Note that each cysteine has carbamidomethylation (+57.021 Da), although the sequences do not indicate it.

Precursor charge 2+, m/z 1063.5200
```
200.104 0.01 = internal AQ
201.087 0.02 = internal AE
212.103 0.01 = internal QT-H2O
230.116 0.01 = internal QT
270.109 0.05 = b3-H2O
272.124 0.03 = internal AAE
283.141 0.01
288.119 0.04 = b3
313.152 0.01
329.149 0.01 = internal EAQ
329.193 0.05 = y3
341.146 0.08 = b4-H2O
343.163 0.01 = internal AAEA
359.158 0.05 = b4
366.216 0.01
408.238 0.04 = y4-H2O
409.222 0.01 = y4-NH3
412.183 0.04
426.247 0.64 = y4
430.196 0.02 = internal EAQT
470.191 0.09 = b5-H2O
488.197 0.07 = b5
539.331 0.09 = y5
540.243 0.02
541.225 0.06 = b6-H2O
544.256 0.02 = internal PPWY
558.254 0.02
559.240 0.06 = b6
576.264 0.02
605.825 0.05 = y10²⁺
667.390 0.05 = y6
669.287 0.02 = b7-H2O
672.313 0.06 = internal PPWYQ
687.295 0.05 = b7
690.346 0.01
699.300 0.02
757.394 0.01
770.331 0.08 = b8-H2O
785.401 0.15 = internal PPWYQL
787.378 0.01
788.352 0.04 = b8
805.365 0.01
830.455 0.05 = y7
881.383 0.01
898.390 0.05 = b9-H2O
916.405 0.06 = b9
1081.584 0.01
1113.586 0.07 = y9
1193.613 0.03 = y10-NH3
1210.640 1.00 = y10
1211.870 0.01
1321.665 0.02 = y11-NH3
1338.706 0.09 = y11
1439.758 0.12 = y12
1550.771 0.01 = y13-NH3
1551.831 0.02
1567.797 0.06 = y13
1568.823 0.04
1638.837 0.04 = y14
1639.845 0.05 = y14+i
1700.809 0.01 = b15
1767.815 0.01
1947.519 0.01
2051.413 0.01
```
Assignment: Q[Deamidated]SAAEAQTQPPWYQLPPGR
Confidence: very strong
PTMs: deamidation on Q1
Precursor error: +1.2 ppm
Share of listed intensity explained: 92%
Bond coverage: 13 of 18
From protein: Leukocyte receptor cluster member 1 (LENG1, Q96BZ8)
Residues: 119-137
Protein's organism: Homo sapiens
Neutral mass: 2125.025 Da

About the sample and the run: Organism: Homo sapiens. Fragmentation technique: HCD.